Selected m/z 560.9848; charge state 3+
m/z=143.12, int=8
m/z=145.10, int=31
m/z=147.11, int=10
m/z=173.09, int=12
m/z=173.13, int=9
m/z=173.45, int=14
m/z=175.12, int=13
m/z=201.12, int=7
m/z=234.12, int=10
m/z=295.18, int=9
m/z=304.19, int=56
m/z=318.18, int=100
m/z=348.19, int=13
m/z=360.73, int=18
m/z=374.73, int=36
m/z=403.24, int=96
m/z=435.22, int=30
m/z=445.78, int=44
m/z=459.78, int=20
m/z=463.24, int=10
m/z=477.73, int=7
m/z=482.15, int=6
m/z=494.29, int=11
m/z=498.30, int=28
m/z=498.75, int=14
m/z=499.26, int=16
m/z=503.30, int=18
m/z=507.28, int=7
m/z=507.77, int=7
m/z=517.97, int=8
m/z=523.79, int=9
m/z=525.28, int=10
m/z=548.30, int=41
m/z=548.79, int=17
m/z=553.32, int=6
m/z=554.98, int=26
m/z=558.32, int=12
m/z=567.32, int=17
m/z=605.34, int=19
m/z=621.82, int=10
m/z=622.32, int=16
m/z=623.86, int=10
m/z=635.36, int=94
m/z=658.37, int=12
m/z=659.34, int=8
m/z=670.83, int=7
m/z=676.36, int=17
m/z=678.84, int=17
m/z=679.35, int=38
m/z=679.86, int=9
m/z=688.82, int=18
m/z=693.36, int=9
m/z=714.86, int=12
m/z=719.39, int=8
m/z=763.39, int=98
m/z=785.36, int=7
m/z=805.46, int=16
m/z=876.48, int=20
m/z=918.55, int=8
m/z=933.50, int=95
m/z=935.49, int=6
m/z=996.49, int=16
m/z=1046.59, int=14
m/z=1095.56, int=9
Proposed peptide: ERVLHLGISQISGGSK
Conf.: near certain
PTMs: none | Mass error: +0.4 ppm | Explained intensity: 63% | Organism: [Clostridium] asparagiforme
Annotation: 147.11 y1; 348.19 y4; 435.22 y5; 548.30 y6; 676.36 y7; 763.39 y8; 876.48 y9; 933.50 y10; 1046.59 y11; 523.79 y11++; 517.97 y15+++; 498.30 b4; 635.36 b5; 318.18 b5++; 374.73 b6++; 805.46 b7; 403.24 b7++; 918.55 b8; 459.78 b8++; 503.30 b9++; 567.32 b10++; 623.86 b11++; 659.34 y7-NH3; 494.29 b9-H2O++; 558.32 b10-H2O++; 658.37 b12-H2O++; 554.98 parent-H2O+++; 173.13 internal IS-CO; 201.12 internal IS

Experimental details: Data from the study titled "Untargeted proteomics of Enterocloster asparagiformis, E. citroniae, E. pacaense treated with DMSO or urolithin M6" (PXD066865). Conditions of this sample: material: cell lysate; treatment: vehicle (DMSO); time: 4 h. Enzymatic digestion was performed using trypsin. The spectra were recorded on Orbitrap Fusion.